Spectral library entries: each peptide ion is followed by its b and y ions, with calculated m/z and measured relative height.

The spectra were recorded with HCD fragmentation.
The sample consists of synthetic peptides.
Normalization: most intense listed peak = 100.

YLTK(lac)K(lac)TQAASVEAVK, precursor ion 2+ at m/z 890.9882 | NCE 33
147.113 46 y_1
246.181 23 y_2
277.155 61 b_2
317.218 20 y_3
378.202 9 b_3
446.261 40 y_4
545.329 14 y_5
632.361 31 y_6
703.398 29 y_7
774.436 34 y_8
902.494 30 y_9
1003.542 100 y_10
1203.658 54 y_11
1504.822 11 y_13

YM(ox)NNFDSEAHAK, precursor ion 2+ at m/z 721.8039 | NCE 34
147.113 14 y_1
218.150 25 y_2
311.106 41 b_2
355.209 35 y_3
425.149 12 b_3
426.246 26 y_4
539.192 9 b_4
642.321 45 y_6
757.348 52 y_7
904.416 45 y_8
1018.459 39 y_9
1132.502 100 y_10

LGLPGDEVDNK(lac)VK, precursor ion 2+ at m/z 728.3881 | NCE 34
147.113 22 y_1
171.113 11 b_2
246.181 6 y_2
284.197 4 b_3
446.297 5 y_3
560.340 14 y_4
586.793 100 y_10 2+
643.335 2 y_11 2+
675.367 23 y_5
774.436 17 y_6
903.478 14 y_7
1018.505 13 y_8
1075.527 51 y_9
1172.579 53 y_10